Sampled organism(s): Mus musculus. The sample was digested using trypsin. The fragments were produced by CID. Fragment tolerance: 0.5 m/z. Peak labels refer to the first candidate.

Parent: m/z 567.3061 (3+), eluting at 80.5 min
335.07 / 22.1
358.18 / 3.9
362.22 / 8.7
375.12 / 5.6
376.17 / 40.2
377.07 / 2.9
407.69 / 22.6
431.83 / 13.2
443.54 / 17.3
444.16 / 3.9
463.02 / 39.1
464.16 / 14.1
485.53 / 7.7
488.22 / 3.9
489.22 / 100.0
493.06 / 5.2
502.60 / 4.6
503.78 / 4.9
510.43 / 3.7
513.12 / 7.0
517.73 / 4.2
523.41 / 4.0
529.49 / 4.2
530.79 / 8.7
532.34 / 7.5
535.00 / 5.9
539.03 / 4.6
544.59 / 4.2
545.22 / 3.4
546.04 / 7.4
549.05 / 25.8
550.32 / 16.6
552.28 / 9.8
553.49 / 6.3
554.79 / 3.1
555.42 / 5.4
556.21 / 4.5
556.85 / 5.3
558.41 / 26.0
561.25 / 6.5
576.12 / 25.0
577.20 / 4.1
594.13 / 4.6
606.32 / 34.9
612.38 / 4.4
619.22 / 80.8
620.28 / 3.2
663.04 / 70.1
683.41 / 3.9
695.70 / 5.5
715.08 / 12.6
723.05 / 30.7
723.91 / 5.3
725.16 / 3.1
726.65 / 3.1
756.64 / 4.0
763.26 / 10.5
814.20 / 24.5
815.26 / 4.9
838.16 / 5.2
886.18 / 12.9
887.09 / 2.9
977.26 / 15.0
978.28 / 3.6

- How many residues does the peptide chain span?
  Length: 12 residues.

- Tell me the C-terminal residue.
  R, arginine.

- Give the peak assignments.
  335.07 is y2+; 463.02 is y3+; 576.12 is y4+; 723.05 is y5+; 362.22 is y5++; 886.18 is y6+; 443.54 is y6++; 493.06 is y7++; 715.08 is b5+; 814.20 is b6+; 407.69 is b6++; 977.26 is b7+; 489.22 is b7++; 619.22 is b9++; 763.26 is b11++; 464.16 is y3+ 13C; 577.20 is y4+ 13C; 723.91 is y5+ 13C; 815.26 is b6+ 13C; 887.09 is y6+ 13C; 978.28 is b7+ 13C

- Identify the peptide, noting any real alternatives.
  (+229.16)-ALTAEVYFLQC(+57.02)R - confident, 99%